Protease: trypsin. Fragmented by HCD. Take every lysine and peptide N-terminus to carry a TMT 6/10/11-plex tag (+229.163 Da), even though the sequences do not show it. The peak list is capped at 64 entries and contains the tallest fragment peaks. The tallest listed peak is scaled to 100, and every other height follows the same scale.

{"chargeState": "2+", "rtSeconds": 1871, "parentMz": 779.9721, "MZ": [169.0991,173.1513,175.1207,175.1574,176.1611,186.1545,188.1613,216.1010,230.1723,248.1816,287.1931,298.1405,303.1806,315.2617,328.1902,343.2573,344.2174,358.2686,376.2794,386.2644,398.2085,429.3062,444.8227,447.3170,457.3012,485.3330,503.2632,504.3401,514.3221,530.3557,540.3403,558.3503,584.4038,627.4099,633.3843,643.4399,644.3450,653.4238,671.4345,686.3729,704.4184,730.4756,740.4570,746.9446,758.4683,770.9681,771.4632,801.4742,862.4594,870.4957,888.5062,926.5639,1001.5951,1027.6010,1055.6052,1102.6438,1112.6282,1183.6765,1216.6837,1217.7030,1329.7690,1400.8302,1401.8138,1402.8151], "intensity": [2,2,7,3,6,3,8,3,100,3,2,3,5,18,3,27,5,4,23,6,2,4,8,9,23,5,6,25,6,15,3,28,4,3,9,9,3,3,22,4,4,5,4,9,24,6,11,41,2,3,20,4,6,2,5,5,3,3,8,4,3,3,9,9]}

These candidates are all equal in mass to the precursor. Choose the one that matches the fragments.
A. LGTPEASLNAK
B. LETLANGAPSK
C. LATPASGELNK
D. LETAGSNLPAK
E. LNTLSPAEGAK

Candidate E.

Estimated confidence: 0.99
Peak identities:
169.0991 int. PA
216.1010 int. NT
230.1723 whole tag
298.1405 int. PAE
315.2617 a1
343.2573 b1
358.2686 y1-H2O
376.2794 y1
429.3062 a2
447.3170 y2
457.3012 b2
504.3401 y3
530.3557 a3
540.3403 b3-H2O
558.3503 b3
633.3843 y4
643.4399 a4
653.4238 b4-H2O
671.4345 b4
704.4184 y5
730.4756 a5
740.4570 b5-H2O
758.4683 b5
770.9681 precursor-H2O++
771.4632 precursor-NH3++
801.4742 y6
870.4957 y7-H2O
888.5062 y7
926.5639 b7
1001.5951 y8
1055.6052 b8
1102.6438 y9
1112.6282 b9
1216.6837 y10